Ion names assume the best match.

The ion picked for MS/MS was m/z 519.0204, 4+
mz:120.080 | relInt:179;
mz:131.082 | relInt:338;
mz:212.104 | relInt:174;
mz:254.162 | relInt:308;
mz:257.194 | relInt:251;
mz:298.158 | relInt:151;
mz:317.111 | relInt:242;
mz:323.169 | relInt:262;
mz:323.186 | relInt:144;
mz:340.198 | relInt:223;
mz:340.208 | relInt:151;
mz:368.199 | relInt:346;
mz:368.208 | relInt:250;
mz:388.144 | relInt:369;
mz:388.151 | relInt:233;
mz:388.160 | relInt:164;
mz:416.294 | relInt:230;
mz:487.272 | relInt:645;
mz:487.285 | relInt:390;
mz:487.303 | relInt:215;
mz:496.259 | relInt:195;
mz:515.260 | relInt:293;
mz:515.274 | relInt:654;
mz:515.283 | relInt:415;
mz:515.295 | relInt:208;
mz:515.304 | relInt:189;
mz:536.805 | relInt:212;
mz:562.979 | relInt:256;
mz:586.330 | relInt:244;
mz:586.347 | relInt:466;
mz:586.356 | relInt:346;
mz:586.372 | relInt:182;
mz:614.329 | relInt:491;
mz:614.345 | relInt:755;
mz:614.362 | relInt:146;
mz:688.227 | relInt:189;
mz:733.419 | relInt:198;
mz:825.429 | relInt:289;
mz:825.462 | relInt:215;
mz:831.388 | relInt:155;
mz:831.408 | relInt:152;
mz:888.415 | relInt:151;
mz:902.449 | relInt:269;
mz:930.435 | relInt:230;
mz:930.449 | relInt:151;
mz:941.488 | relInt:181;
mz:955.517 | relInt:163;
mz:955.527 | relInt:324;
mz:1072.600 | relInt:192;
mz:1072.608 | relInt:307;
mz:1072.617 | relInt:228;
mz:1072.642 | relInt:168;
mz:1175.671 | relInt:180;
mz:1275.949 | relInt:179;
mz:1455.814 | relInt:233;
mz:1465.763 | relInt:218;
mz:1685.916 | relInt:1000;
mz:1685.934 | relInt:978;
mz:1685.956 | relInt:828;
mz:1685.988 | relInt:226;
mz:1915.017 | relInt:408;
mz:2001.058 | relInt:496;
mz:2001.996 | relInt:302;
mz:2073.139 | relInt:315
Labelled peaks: 416.294: y4+; 733.419: y6+ +MW; 1072.600: y9+ +PNK; 536.805: y9++; 586.330: y10++ +V; 1685.934: y14+; 1915.017: y16+ +ND; 2001.996: y17+ +S; 388.144: b4+; 131.082: a2+; 120.080: F immonium
Putative peptide: ASNDPRNFVPNKMWKGLV, probability 90%
Mass error: -4.9 ppm
Explained intensity: 19%
Cleavages seen: 7 of 17
Protein: Uncharacterized protein C11orf24 (C11orf24, Q96F05)
Residues: 21-38
Taxon: Homo sapiens
Precursor neutral mass: 2072.052 Da
Order not fixed by the main ion series: N3-D4, P5-F8, P10-K12, M13-W14, K15-V18

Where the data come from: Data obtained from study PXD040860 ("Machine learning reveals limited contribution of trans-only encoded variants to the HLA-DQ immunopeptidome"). The sample material stems from Homo sapiens. Recorded for this sample: run type: fraction series; strain: IHW09060; material: HLA-homozygous B lymphoblastoid cells; medium: RPMI with 15% fetal bovine serum and sodium pyruvate; extract: HLA-DQ-bound peptides (SPVL3 antibody affinity eluate); fraction: RP-HPLC fraction 23. The peptides under study were measured in the absence of a protease digestion step. Run on TripleTOF 5600.